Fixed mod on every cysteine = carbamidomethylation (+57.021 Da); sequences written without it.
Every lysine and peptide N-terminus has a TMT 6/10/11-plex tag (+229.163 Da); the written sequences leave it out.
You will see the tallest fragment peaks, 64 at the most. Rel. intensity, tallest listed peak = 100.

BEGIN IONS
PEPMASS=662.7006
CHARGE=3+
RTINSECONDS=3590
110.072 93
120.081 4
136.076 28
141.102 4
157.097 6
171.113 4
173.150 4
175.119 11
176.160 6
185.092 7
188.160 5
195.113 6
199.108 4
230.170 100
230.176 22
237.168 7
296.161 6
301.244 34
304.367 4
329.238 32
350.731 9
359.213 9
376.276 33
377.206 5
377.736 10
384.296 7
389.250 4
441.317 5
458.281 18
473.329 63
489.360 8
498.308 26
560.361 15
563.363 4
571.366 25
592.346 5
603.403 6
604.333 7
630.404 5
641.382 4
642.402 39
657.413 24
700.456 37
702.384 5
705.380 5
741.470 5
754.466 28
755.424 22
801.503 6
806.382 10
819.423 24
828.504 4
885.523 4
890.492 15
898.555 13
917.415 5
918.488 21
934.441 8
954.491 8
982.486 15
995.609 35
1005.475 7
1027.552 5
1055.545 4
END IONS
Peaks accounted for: 376.276 (y1 +K), 473.329 (y2 +P), 237.168 (y2 2+), 560.361 (y3 +S), 657.413 (y4 +P), 754.466 (y5 +P), 377.736 (y5 2+), 377.206 (b1 +M[Oxidation]), 604.333 (b3 +LN), 705.380 (b4 +T), 819.423 (b5 +N), 982.486 (b6 +Y), 641.382 (b4-CH4SO), 755.424 (b5-CH4SO), 918.488 (b6-CH4SO), 1055.545 (b7-CH4SO), 954.491 (a6), 110.072 (immonium H), 136.076 (immonium Y), 230.170 (tag ion)
Likeliest peptide: M[Oxidation]LNTNYHLPPSPK
Certainty: secure
Share of listed intensity explained: 51%; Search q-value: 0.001; Protein match: ATP synthase F(0) complex subunit 8 (MT-ATP8, P03928); Observed mass: 1985.080 Da; Order not fixed by the main ion series: L2-N3, H7-L8

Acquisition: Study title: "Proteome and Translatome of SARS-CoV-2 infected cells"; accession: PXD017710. Source organism: Homo sapiens. Sample conditions: run type: fraction series; material: cells; fraction: 7. Cleaved with trypsin. Run on Q Exactive HF, fragmented with HCD.